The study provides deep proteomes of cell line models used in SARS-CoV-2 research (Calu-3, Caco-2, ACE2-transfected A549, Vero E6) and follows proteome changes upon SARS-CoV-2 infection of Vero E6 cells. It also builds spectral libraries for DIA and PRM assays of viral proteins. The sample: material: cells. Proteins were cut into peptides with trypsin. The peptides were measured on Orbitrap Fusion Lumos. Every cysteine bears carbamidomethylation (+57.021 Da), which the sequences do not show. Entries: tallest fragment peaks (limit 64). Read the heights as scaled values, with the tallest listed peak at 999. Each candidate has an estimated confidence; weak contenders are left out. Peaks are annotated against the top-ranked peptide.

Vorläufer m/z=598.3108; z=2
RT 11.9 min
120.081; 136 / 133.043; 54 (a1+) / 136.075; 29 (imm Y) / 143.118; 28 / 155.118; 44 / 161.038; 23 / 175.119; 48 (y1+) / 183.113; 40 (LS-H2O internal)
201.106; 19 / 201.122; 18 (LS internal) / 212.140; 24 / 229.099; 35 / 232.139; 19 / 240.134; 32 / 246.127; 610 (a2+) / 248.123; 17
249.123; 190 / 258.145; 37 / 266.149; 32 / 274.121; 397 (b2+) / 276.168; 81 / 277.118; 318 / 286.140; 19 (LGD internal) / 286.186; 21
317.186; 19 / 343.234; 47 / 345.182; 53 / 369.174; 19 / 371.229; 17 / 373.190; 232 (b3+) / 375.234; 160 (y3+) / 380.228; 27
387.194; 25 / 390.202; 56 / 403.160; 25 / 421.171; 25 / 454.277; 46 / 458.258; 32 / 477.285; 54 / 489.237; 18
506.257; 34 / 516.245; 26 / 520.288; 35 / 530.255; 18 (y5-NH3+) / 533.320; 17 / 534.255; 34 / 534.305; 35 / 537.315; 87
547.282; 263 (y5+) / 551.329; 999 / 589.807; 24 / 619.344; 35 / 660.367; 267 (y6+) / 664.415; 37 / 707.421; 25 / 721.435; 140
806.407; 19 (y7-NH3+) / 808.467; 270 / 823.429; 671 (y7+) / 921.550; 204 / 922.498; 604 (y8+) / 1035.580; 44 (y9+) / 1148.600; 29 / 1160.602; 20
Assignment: CLVYLGDLSR
Conf.: near certain, 99%
Modifications: only the fixed ones | Formula: C52H86N14O16S | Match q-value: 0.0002 | Precursor neutral mass: 1194.607 Da